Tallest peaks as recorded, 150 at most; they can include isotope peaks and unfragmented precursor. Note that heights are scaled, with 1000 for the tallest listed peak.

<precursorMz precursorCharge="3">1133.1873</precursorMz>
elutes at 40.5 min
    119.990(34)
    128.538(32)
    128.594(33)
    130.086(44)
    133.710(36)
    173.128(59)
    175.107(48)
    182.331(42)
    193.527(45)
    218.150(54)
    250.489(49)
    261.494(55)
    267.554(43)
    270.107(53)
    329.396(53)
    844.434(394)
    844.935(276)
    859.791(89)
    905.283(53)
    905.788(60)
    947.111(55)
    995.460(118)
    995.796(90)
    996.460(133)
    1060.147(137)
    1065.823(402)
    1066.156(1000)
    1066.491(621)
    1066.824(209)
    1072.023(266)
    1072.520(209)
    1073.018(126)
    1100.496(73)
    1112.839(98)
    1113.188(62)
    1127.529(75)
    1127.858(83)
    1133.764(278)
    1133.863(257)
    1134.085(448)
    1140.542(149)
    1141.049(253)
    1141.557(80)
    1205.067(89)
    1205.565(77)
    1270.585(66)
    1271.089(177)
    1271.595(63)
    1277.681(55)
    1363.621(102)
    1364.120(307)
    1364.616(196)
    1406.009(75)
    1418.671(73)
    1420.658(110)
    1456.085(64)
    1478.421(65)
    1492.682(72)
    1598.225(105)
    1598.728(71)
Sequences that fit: {"TTPDGSIGEMEHPENDLRPLPDVAMTGTC[+57.0215]TR": 0.90}
PTMs: carbamidomethylation on C29 | Elemental formula: C139H225N41O52S3 | Calculated monoisotopic mass: 3396.5384 Da | Precursor mass error: +0.5 ppm | Share of listed intensity explained: 65% | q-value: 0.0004 | From protein: Isoform 2 of Protocadherin-1 (PCDH1, Q08174-2) | Organism: Homo sapiens | Measured neutral mass: 3396.540 Da | Residues whose order the peaks leave open: P3-I7, G8-E9, P13-D16, L17-R18, P19-D22, V23-R31
Annotation: {"175.107": "a2", "270.107": "int. PDG", "844.434": "y15++", "844.935": "y15++ iso1", "996.460": "y9", "1065.823": "y29+++", "1066.156": "y29+++ iso1", "1066.491": "y29+++ iso2", "1066.824": "y29+++ iso3", "1072.023": "y19++", "1072.520": "y19++ iso1", "1073.018": "y19++ iso2", "1140.542": "y20++", "1141.049": "y20++ iso1", "1141.557": "y20++ iso2", "1205.067": "y21++", "1205.565": "y21++ iso1", "1270.585": "y22++", "1271.089": "y22++ iso1", "1271.595": "y22++ iso2", "1363.621": "y24++", "1364.120": "y24++ iso1", "1364.616": "y24++ iso2", "1418.671": "y13", "1598.225": "y29++", "1598.728": "y29++ iso1"}

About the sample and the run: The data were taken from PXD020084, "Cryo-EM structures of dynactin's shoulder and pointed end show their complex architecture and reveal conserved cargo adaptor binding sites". The biological material was derived from Homo sapiens. The sample: run type: fraction series; material: purified dynactin complex from brain; treatment: BS3 crosslinking; dose: 1.5 mM BS3; time: 2 hours crosslinking at 4 °C; extract: peptide size exclusion crosslink enrichment; fraction: SEC fraction 10. Proteolysis: trypsin. Instrument | Orbitrap Fusion Lumos.